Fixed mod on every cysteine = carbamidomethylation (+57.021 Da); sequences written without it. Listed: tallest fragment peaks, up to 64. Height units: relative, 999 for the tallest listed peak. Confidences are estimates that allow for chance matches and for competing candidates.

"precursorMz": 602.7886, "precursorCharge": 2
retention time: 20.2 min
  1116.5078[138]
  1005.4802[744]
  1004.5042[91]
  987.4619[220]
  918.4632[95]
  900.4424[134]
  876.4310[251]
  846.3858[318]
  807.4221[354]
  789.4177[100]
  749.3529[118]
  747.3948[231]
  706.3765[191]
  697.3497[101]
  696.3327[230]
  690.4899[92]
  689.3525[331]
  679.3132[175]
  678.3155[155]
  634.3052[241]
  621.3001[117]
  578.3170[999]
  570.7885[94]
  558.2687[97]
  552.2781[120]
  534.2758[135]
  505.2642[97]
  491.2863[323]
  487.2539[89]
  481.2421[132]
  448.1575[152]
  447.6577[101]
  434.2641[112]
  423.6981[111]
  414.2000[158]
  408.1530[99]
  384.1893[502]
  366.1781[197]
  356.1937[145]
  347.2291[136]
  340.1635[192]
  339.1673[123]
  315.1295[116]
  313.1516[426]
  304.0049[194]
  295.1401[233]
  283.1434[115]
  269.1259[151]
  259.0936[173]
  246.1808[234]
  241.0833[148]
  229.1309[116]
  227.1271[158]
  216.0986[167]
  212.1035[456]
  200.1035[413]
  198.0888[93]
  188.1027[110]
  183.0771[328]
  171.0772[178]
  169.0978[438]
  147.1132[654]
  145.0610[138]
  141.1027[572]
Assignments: 147.1132 [y1] | 505.2642 [y4] | 634.3052 [y5] | 747.3948 [y6] | 876.4310 [y7] | 1005.4802 [y8] | 200.1035 [b2] | 487.2539 [y4-H2O] | 987.4619 [y8-H2O] | 1116.5078 [y9-NH3] | 558.2687 [y9-H2O++] | 183.0771 [b2-NH3]
Suggested sequence: AQEELEEQTK
Est. probability: 99%
Error: +0.6 ppm
Bonds covered: 6 of 9
Protein match: Moesin b (msnb, E7F638)
Residues: 359-368

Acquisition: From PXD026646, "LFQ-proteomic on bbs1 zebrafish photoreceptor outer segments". The sample derives from Danio rerio. Sample conditions: material: photoreceptor outer segments (retina); genotype: bbs1 knockout; time: adult, 5 months; extract: sucrose gradient enriched outer segments. Cleaved with trypsin. The measurements used Q Exactive HF as the mass spectrometer and HCD for fragmentation.